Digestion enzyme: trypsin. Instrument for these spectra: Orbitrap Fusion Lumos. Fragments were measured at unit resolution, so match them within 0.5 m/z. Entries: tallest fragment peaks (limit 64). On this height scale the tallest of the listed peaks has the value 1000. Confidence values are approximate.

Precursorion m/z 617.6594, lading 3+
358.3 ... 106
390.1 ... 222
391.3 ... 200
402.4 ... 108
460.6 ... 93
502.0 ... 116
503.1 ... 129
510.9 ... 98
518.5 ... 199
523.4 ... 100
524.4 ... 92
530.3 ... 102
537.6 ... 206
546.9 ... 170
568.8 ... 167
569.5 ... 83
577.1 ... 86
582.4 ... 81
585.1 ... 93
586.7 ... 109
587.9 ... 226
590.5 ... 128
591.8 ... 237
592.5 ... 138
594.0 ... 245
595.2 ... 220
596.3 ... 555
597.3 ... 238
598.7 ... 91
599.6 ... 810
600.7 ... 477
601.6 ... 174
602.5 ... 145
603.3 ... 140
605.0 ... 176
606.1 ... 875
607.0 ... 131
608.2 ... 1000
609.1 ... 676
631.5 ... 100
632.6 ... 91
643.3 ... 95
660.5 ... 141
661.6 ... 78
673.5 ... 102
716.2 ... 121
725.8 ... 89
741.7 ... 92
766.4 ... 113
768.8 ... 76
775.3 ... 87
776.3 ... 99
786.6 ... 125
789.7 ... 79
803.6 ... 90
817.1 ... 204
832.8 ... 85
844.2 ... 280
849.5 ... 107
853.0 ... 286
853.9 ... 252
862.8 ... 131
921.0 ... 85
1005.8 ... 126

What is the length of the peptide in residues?
The peptide has 18 residues.

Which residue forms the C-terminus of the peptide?
Lysine [K].

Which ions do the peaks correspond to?
402.4: y4 | 530.3: y5 +Q | 502.0: y10^2+ | 587.9: y12^2+ +TA | 849.5: b8 | 518.5: b10^2+ +AD | 546.9: b11^2+ +G | 803.6: b16^2+ | 631.5: y13^2+ or y6 | 853.0: b17^2+ or y17-18^2+

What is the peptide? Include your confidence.
KSQVFSTAADGQTQVGVK
Estimated probability: 99%

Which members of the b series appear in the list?
b8, b10, b11 and b16.

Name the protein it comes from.
Uncharacterized protein (SELMODRAFT_176842, D8S4L9), residues 427 to 444; number of other genes with the same peptide: 1.

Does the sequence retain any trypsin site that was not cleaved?
Yes: after K1 (1 in all).

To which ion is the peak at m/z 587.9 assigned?
You are looking at y12^2+ at m/z 587.9, which corresponds to the last 12 residues (TAADGQTQVGVK), charge 2+.